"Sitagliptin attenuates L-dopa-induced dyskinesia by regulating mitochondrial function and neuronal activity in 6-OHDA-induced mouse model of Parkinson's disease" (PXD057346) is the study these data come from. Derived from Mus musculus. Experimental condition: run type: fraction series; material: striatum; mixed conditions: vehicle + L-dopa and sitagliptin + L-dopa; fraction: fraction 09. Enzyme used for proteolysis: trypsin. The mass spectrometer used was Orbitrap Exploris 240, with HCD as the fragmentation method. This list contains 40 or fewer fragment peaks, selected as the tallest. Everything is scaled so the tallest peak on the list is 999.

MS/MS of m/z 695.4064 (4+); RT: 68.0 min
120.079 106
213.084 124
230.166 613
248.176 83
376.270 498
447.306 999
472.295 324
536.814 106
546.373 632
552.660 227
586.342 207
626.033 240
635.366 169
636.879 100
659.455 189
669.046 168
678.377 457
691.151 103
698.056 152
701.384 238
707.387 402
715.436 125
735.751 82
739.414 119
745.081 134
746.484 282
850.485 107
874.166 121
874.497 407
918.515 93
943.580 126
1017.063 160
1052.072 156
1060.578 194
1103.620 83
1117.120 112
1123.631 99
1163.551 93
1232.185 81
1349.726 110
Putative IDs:
#1 [+229.1629]-AGK[+229.1629]LDEK[+229.1629]PETFESLVAK[+229.1629] | near certain, 99%
Mods: a TMT 6/10/11-plex tag on the N-terminus, a TMT 6/10/11-plex tag on K3, a TMT 6/10/11-plex tag on K7 and a TMT 6/10/11-plex tag on K17; Source protein: Solute carrier family 4 (anion exchanger), member 1, adaptor protein (Slc4a1ap, E9PX68); Protein positions: 435-451; Neutral mass: 2777.596 Da
Peaks accounted for:
y1 376.270
y2 447.306
y3 546.373
y4 659.455
y5 746.484
y8 1123.631
y10 1349.726
y12++ 918.515
b5 943.580
b5++ 472.295
b6++ 536.814
b7++ 715.436
b9+++ 552.660
b10+++ 586.342
b11+++ 635.366
b12++ 1017.063
b12+++ 678.377
b13++ 1060.578
b13+++ 707.387
b14++ 1117.120
b14+++ 745.081
b13-NH3++ 1052.072
precursor-NH3++++ 691.151
imm F 120.079
cleaved tag 230.166